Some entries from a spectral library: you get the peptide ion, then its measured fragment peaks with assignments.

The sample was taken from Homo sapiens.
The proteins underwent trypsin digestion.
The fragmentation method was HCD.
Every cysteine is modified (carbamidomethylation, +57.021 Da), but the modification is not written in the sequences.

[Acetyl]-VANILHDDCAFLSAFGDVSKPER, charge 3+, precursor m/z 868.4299
[
102.0545 : 12% imm(E)
107.5531 : 7%
114.0906 : 9% a1
120.0805 : 100% imm(F)
129.1015 : 13%
131.1169 : 15%
136.0757 : 35%
141.0641 : 7%
147.1120 : 15%
156.0266 : 7%
157.1329 : 9%
157.4130 : 7%
158.3749 : 7%
159.0914 : 8%
159.1655 : 7%
183.6219 : 7%
185.1281 : 13% a2
213.1227 : 8% b2
230.1154 : 8%
233.0901 : 8%
239.2693 : 7%
246.1053 : 6%
246.1270 : 21%
252.8006 : 8%
258.1093 : 8%
274.1219 : 50%
282.1989 : 8%
283.1413 : 12%
286.1233 : 7%
296.1060 : 7%
312.0998 : 8%
327.1649 : 29% b3
346.1776 : 9%
348.4405 : 7%
401.2158 : 31% y3
437.1836 : 31%
442.0386 : 7%
476.2764 : 8%
504.6477 : 8%
506.7389 : 8%
517.7702 : 24% y9^2
530.7624 : 23%
536.2552 : 14%
540.7490 : 20% b9^2
563.3002 : 7%
576.7772 : 11%
596.8074 : 16% y11^2
607.3005 : 10%
616.3525 : 20% y5
635.7982 : 12%
646.4163 : 8%
646.7626 : 16%
697.2799 : 12%
715.4224 : 9% y6
737.3802 : 20%
756.7136 : 8%
765.8386 : 8%
797.0851 : 8%
808.4064 : 36%
809.4242 : 12%
830.4555 : 16%
854.3520 : 9%
879.4510 : 29%
887.4582 : 62% y8
888.4841 : 23%
905.0387 : 8%
905.2448 : 12%
980.5209 : 25%
1025.9924 : 21%
1028.5739 : 9%
1034.5361 : 51% y9
1035.5719 : 17%
1051.5594 : 19%
1080.5062 : 11%
1105.5635 : 34% y10
1106.6044 : 19%
1143.4818 : 10%
1151.5200 : 58% b10
1152.5704 : 22%
1165.5055 : 10%
1174.6205 : 13%
1192.5879 : 58% y11
1193.6401 : 16%
1237.1177 : 12%
1298.6432 : 38%
1305.7346 : 20%
1316.7117 : 8%
1411.7231 : 17%
1498.7935 : 13%
1508.1592 : 11%
1517.1245 : 9%
1535.6500 : 12%
1645.6057 : 9%
1665.8450 : 9%
1956.6523 : 8%
]
Confidence in the match: fairly confident, 90%

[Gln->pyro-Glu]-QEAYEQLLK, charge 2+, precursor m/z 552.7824
[
119.0488 : 3%
120.0806 : 1%
129.0658 : 2%
129.1022 : 8% y1-18
130.0862 : 16% y1-17
136.0756 : 100% imm(Y)
147.1126 : 30% y1
167.0810 : 3%
195.0761 : 8%
199.1797 : 1%
207.1126 : 22% internal-AY-28
213.0865 : 7% a2
219.1483 : 1%
232.0609 : 3%
235.1077 : 7% internal-AY
240.0966 : 6% internal-EQ-18
241.0814 : 16% b2
242.1491 : 3% internal-QL
242.1856 : 2% y2-18
258.1078 : 9% internal-EQ
260.1966 : 21% y2
265.1175 : 4% internal-YE-28
284.1245 : 5% a3
293.1124 : 12% internal-YE
294.1111 : 1% b3-18
312.1181 : 13% b3
325.1867 : 3%
330.9516 : 5%
346.9286 : 3%
348.9243 : 3%
353.1815 : 10% internal-EQL-18
355.2305 : 1% internal-QLL
364.1516 : 4% internal-EAY
371.1917 : 12% internal-EQL
373.2371 : 1%
373.2800 : 15% y3
388.2193 : 1% y6-18^2
397.2261 : 9% y6^2
403.1605 : 1% internal-YEQ-18
421.1721 : 9% internal-YEQ
432.9275 : 5%
447.1856 : 12% a4
454.9725 : 5%
466.2638 : 1%
475.1819 : 12% b4
479.9725 : 1%
483.3297 : 7% y4-18
484.3164 : 12% y4-17
490.9571 : 1%
491.9579 : 3%
492.2084 : 3% internal-AYEQ
492.9489 : 3%
501.3382 : 26% y4
506.2537 : 1%
534.2545 : 4% internal-YEQL
595.3461 : 3%
604.2213 : 8% b5
605.2140 : 1%
605.2951 : 3%
612.3693 : 17% y5-18
630.3815 : 87% y5
632.3792 : 1%
732.2809 : 4% b6
745.3782 : 1%
776.4122 : 1% y6-17
793.4440 : 33% y6
845.3641 : 8% b7
858.4695 : 3%
864.4803 : 16% y7
]
Confidence in the match: confident, 99%

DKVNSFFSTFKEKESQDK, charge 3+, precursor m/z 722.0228
[
120.0806 : 20% imm(F)
129.1021 : 75% y1-18
130.0860 : 5% y1-17
133.0429 : 17%
136.0756 : 62%
147.1128 : 14% y1
175.1188 : 9%
184.1077 : 4%
199.0711 : 3%
202.0822 : 7%
209.0917 : 14%
214.1187 : 3%
216.1337 : 3% a2
226.1183 : 29% b2-18
227.1022 : 4% b2-17
234.1446 : 8%
235.1073 : 5%
240.1338 : 4%
244.1288 : 27% b2
248.1600 : 4%
249.1595 : 100%
256.1649 : 6%
258.1443 : 4%
262.0847 : 10%
262.1395 : 11% y2
274.1217 : 5%
277.1545 : 18%
283.1399 : 3% internal-VNS-18
290.0802 : 11%
301.1498 : 7% internal-VNS
303.1653 : 3%
321.1765 : 28%
325.1859 : 11% b3-18
326.1707 : 4% b3-17
331.1391 : 4% internal-NSF-18
343.1973 : 18% b3
346.1758 : 3% b6^2
349.1499 : 8% internal-NSF
362.1346 : 3%
404.1224 : 4%
430.2076 : 4%
434.2589 : 5%
437.1847 : 10%
477.2295 : 13% y4
496.2175 : 4% internal-NSFF
496.2554 : 4% y8^2
521.2916 : 16%
532.1796 : 4%
569.7892 : 4% y9^2
575.2455 : 3%
575.7342 : 8%
584.2498 : 15%
588.2601 : 3% y5-18
606.2729 : 8% y5
620.3107 : 3% y10^2
630.3362 : 3%
636.3176 : 13%
647.2075 : 5%
650.3307 : 3%
663.8297 : 5% y11^2
683.6796 : 3% y17^3
684.3467 : 4%
687.3369 : 3%
704.3232 : 3%
714.3602 : 3%
734.2380 : 3%
734.3663 : 11% y6
737.3642 : 11% y12^2
747.3497 : 4%
764.3777 : 7%
810.8973 : 8% y13^2
829.3137 : 4%
844.4040 : 3%
845.3997 : 7% y7-18
854.4114 : 15% y14^2
854.5066 : 5%
859.9053 : 3%
861.3935 : 5%
863.4076 : 18% y7
878.4197 : 29%
889.3901 : 3%
902.4298 : 4% y15-18^2
902.9263 : 10% y15-17^2
911.4341 : 23% y15^2
952.4600 : 6% y16-17^2
960.9689 : 22% y16^2
989.4483 : 6%
991.5046 : 12% y8
1007.4611 : 28%
1009.4738 : 4% b17^2
1018.4292 : 3%
1138.5691 : 10% y9
1149.4750 : 5%
1150.4673 : 9%
1167.4921 : 81%
1239.6132 : 6% y10
1280.5850 : 5%
1308.6340 : 3% y11-18
1326.6522 : 12% y11
1473.7142 : 8% y12
]
Confidence in the match: confident, 99%

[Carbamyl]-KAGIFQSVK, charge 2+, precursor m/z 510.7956
[
71.0862 : 3%
72.0816 : 26% imm(V)
74.0607 : 2%
84.0451 : 7% imm(Q-17)
84.0815 : 59% imm(K-17)
85.1018 : 3%
86.0971 : 36% imm(L/I)
101.0713 : 6% imm(Q)
101.1079 : 3% imm(K)
102.0554 : 4%
104.0532 : 5%
110.0717 : 11%
111.0443 : 2%
115.0870 : 4%
120.0810 : 15% imm(F)
127.0869 : 2%
129.0548 : 3%
129.0656 : 2%
129.1024 : 100% y1-18
130.0864 : 25% y1-17
136.0759 : 8%
141.1021 : 1%
143.0815 : 2%
143.1181 : 3%
147.0653 : 2%
147.1127 : 36% y1
155.0816 : 23%
155.1177 : 10%
159.1130 : 3%
165.1024 : 2%
171.1120 : 2%
172.1081 : 2% b1
173.1280 : 3%
175.1190 : 5%
181.0608 : 1%
182.1291 : 6%
183.1126 : 2%
187.1075 : 1%
189.0874 : 2%
197.1281 : 1%
198.0875 : 2%
198.1236 : 8% b4-18^2
200.1393 : 4%
201.1227 : 2%
216.0978 : 2%
217.0819 : 2%
225.1349 : 2% b2-18
226.1186 : 7% b2-17
233.0958 : 2%
237.1336 : 4%
240.1343 : 2%
242.1498 : 4% internal-AGI
242.1865 : 3%
243.1456 : 2% b2
246.1814 : 6% y2
251.1504 : 2%
255.1451 : 8%
258.1444 : 1%
265.1290 : 4%
275.2083 : 1%
276.1332 : 11%
280.1405 : 4%
283.1401 : 12% b3-17
294.1824 : 1%
297.1192 : 1%
297.1556 : 2% internal-QSV-18
315.1666 : 2% internal-QSV
315.2018 : 1% y3-18
318.1822 : 1% internal-GIF
333.2130 : 12% y3
345.1553 : 6% internal-FQS-18
350.2192 : 1%
352.2003 : 1%
363.1646 : 3% internal-FQS
368.2292 : 26%
378.2109 : 2%
389.2181 : 2% internal-IFQ
393.8906 : 3%
396.2268 : 6% b4-17
397.2232 : 1%
410.2413 : 2%
427.1969 : 1%
443.2616 : 4% y4-18
444.2363 : 4%
458.2376 : 2%
461.2716 : 5% y4
479.2611 : 1%
489.2918 : 4%
502.2842 : 7% parent-17^2
515.3030 : 4%
519.2955 : 2%
543.2916 : 2% b5-17
608.3393 : 18% y5
671.3481 : 2% b6-17
713.3572 : 1%
721.4238 : 5% y6
740.3694 : 2%
758.3890 : 1% b7-17
778.4427 : 11% y7
849.4817 : 12% y8
]
Confidence in the match: confident, 99%

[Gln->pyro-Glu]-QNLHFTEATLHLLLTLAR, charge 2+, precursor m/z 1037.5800
[
120.0811 : 47% imm(F)
129.1025 : 32%
130.0654 : 11%
130.0867 : 18%
136.0759 : 37%
143.1183 : 5%
147.1130 : 20%
155.0818 : 9%
157.1335 : 9%
159.0918 : 16%
169.0973 : 5%
169.1340 : 9%
171.1128 : 9%
173.1287 : 14%
175.1193 : 44% y1
183.1139 : 8%
183.1495 : 14%
185.1655 : 16%
187.1443 : 14% internal-TL-28
197.1286 : 18% internal-TL-18
199.1074 : 8%
199.1803 : 11% internal-LL-28
201.1235 : 19%
210.1854 : 6%
211.1443 : 15%
212.1023 : 10%
213.1600 : 10%
215.1393 : 10% internal-TL
217.1346 : 5%
219.1742 : 14%
223.1560 : 11% internal-LH-28
226.1188 : 9%
227.1750 : 10% internal-LL
228.1342 : 10% internal-NL
240.1344 : 5%
242.1505 : 10%
244.1664 : 6%
245.1287 : 5%
251.1504 : 13% internal-LH
254.1501 : 5%
258.1445 : 5%
272.1712 : 13%
283.1421 : 5%
285.1339 : 5% internal-HF
288.2031 : 8%
298.1765 : 9%
299.1371 : 5%
448.2306 : 57% a4
460.2887 : 14% y4
476.2252 : 100% b4
573.3741 : 18% y5
595.2983 : 25% a5
603.3124 : 6%
623.2933 : 41% b5
686.4545 : 15% y6
706.3384 : 11% b6-18
724.3398 : 19% b6
799.5506 : 17% y7
835.3827 : 12% b7-18
836.3697 : 10% b7-17
847.4353 : 13%
848.4250 : 5%
849.4503 : 5% b15-18^2
853.3795 : 23% b7
868.4990 : 28% y15^2
924.4231 : 20% b8
928.4560 : 10%
936.6080 : 41% y8
948.5086 : 5%
957.4761 : 5%
966.4899 : 5%
1007.4583 : 15% b9-18
1019.5138 : 5%
1025.4673 : 16% b9
1028.5780 : 35% parent-18^2
1049.6833 : 15% y9
1119.5580 : 10%
1120.5327 : 16% b10-18
1121.5548 : 11%
1123.5710 : 9%
1128.5593 : 10%
1130.5752 : 10%
1138.5593 : 5% b10
1150.7388 : 26% y10
1208.6412 : 5%
1209.6418 : 10%
1216.5972 : 10%
1221.7742 : 34% y11
1222.7944 : 19%
1230.5818 : 5%
1248.6118 : 10%
1275.6019 : 10% b11
1318.6920 : 9%
1350.8221 : 29% y12
1360.6732 : 11%
1447.7278 : 8%
1451.8635 : 76% y13
1461.7404 : 5%
1501.7881 : 10% b13
1598.9324 : 51% y14
]
Confidence in the match: confident, 99%